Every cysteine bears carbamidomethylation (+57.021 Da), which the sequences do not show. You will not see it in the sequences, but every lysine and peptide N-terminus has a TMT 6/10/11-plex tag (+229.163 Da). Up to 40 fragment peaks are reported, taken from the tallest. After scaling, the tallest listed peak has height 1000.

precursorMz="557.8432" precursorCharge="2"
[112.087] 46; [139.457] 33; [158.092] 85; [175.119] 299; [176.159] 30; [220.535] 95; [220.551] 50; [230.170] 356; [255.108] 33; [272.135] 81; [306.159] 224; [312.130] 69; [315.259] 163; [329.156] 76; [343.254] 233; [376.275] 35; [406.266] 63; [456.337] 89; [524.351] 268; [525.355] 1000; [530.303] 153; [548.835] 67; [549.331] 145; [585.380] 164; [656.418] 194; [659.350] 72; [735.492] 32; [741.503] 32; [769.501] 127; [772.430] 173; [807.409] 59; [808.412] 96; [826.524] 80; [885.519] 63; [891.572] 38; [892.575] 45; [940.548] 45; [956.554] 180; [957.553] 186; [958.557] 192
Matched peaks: 112.087 (imm(R-NH3)), 158.092 (y1-NH3), 175.119 (y1), 230.170 (whole tag), 272.135 (y2-NH3), 315.259 (a1), 329.156 (y3-NH3), 343.254 (b1), 456.337 (b2), 530.303 (y5), 548.835 (precursor-H2O^2), 549.331 (precursor-NH3^2), 585.380 (b3), 656.418 (b4), 659.350 (y6), 741.503 (a5), 769.501 (b5), 772.430 (y7), 826.524 (b6)
Candidates:
1. IIEALGNR (confidence 0.99)
Mods: only the fixed ones
Molecular formula: C46[13C]4H88N13[15N]O14
Share of listed intensity explained: 48%
Protein: Beta-ketoacyl-[acyl-carrier-protein] synthase III (fabH, A0ABX6NDF6)
Location: 265-272
Measured neutral mass: 1113.672 Da
Residues whose order the peaks leave open: none

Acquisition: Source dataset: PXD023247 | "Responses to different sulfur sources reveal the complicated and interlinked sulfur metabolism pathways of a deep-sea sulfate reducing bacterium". Taxon: Oceanidesulfovibrio marinus. Experimental condition: run type: fraction series; strain: CS1; material: cells. Proteolysis: trypsin. Instrument: Q Exactive Plus; fragmentation: HCD.